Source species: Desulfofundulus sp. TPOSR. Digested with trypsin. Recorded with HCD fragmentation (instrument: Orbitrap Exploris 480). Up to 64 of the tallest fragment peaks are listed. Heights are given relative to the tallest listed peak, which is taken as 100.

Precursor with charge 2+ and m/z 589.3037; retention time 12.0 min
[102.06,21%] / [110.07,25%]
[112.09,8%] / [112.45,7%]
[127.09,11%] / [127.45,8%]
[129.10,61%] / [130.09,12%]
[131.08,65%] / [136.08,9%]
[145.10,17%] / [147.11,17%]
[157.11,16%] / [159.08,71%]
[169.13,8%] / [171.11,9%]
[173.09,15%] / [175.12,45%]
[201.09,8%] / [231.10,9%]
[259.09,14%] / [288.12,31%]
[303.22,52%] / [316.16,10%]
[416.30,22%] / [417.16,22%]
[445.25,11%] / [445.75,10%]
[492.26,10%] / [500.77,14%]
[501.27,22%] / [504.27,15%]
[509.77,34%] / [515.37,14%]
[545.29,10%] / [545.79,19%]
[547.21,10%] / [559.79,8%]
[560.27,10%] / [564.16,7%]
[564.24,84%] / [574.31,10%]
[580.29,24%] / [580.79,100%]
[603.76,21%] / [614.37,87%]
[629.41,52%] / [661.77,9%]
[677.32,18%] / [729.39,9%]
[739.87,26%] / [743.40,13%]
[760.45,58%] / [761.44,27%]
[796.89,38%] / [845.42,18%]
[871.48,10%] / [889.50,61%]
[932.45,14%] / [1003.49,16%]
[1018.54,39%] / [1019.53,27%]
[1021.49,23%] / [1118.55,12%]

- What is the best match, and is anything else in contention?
  RYEDLPASAR (confidence 99%)

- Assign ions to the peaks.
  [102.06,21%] [E immonium] / [110.07,25%] [unknown]
[112.09,8%] [R-NH3 immonium] / [112.45,7%] [unknown]
[127.09,11%] [unknown] / [127.45,8%] [unknown]
[129.10,61%] [unknown] / [130.09,12%] [unknown]
[131.08,65%] [unknown] / [136.08,9%] [Y immonium]
[145.10,17%] [unknown] / [147.11,17%] [unknown]
[157.11,16%] [y1-H2O] / [159.08,71%] [unknown]
[169.13,8%] [unknown] / [171.11,9%] [unknown]
[173.09,15%] [unknown] / [175.12,45%] [y1]
[201.09,8%] [unknown] / [231.10,9%] [unknown]
[259.09,14%] [unknown] / [288.12,31%] [unknown]
[303.22,52%] [unknown] / [316.16,10%] [y3-NH3]
[416.30,22%] [unknown] / [417.16,22%] [unknown]
[445.25,11%] [unknown] / [445.75,10%] [unknown]
[492.26,10%] [unknown] / [500.77,14%] [unknown]
[501.27,22%] [unknown] / [504.27,15%] [unknown]
[509.77,34%] [unknown] / [515.37,14%] [unknown]
[545.29,10%] [unknown] / [545.79,19%] [unknown]
[547.21,10%] [unknown] / [559.79,8%] [unknown]
[560.27,10%] [unknown] / [564.16,7%] [unknown]
[564.24,84%] [b4] / [574.31,10%] [unknown]
[580.29,24%] [unknown] / [580.79,100%] [parent-NH3²⁺]
[603.76,21%] [unknown] / [614.37,87%] [y6]
[629.41,52%] [unknown] / [661.77,9%] [unknown]
[677.32,18%] [unknown] / [729.39,9%] [y7]
[739.87,26%] [unknown] / [743.40,13%] [unknown]
[760.45,58%] [unknown] / [761.44,27%] [unknown]
[796.89,38%] [unknown] / [845.42,18%] [b7]
[871.48,10%] [unknown] / [889.50,61%] [unknown]
[932.45,14%] [b8] / [1003.49,16%] [b9]
[1018.54,39%] [unknown] / [1019.53,27%] [unknown]
[1021.49,23%] [unknown] / [1118.55,12%] [unknown]

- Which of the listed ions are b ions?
  b4, b7, b8 and b9.

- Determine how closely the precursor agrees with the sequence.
  By calculation the m/z is 589.3016, which means an error of +3.5 ppm.